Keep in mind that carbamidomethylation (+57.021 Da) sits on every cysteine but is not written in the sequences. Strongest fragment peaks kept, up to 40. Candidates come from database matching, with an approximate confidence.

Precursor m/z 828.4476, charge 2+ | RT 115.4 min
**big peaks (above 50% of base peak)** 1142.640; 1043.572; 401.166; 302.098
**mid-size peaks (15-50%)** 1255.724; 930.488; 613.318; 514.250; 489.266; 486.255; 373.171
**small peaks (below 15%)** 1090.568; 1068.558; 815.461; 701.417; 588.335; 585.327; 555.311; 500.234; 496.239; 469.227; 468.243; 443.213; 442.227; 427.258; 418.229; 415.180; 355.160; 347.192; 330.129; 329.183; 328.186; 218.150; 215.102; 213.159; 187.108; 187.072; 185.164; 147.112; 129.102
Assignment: ADDVIVIDNLVAAEAK
Confidence in the match: confident
Calculated mass: 1654.8778 Da
Precursor mass error: +1.7 ppm
Explained intensity: 94%
Cleavages seen: 14 of 15
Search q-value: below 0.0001
Peaks accounted for:
147.112: y1 +K
218.150: y2 +A
347.192: y3 +E
418.229: y4 +A
489.266: y5 +A
588.335: y6 +V
701.417: y7 +L
815.461: y8 +N
930.488: y9 +D
1043.572: y10 +I
1142.640: y11 +V
1255.724: y12 +I
187.072: b2 +AD
302.098: b3 +D
401.166: b4 +V
514.250: b5 +I
613.318: b6 +V
1068.558: b10
129.102: y1-H2O
329.183: y3-H2O
496.239: b5-H2O
373.171: a4
486.255: a5
585.327: a6
185.164: int(VI-CO)
187.108: int(DV-CO)
213.159: int(VI)
215.102: int(DV)
328.186: int(DVI)
330.129: int(DDV)
427.258: int(DVIV)
442.227: int(VIDN)
443.213: int(DDVI)

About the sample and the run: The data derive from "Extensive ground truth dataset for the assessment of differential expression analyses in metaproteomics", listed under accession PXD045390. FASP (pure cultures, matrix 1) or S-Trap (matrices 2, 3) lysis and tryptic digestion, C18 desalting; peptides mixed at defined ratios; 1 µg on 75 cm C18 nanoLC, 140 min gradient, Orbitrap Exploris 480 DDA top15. For digestion, trypsin was used. Tandem mass spectra were obtained on Orbitrap Exploris 480 by means of HCD fragmentation.